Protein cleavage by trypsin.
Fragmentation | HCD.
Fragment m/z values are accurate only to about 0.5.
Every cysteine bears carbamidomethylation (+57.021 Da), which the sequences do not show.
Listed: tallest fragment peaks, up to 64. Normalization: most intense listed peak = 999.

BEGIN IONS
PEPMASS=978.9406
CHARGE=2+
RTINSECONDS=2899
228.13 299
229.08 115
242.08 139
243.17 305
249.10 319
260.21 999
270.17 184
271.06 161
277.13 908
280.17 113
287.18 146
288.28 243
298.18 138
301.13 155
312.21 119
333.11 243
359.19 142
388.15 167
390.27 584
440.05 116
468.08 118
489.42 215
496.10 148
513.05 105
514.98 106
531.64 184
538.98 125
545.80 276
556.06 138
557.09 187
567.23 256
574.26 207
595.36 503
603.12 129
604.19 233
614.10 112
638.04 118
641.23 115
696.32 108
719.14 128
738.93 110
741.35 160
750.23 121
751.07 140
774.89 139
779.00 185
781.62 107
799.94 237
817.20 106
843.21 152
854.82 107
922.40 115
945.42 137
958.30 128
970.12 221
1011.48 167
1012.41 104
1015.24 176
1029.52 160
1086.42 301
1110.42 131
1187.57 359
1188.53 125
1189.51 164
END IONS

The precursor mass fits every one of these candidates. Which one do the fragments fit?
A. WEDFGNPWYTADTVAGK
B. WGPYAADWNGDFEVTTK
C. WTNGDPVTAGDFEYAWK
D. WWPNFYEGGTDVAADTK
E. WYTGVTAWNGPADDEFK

Answer: C
b and y ions matched: 1 for A, 0 for B, 11 for C, 4 for D and 2 for E.

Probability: 0.99
Identified fragments: y2 at 333.11 | y4 at 567.23 | y5 at 696.32 | y6 at 843.21 | y7 at 958.30 | y8 at 1015.24 | y9 at 1086.42 | y10 at 1187.57 | b5 at 574.26 | b2-H2O at 270.17 | b5-H2O at 556.06 | b5-NH3 at 557.09 | a2 at 260.21 | p-H2O++ at 970.12 | y10 M+1 at 1188.53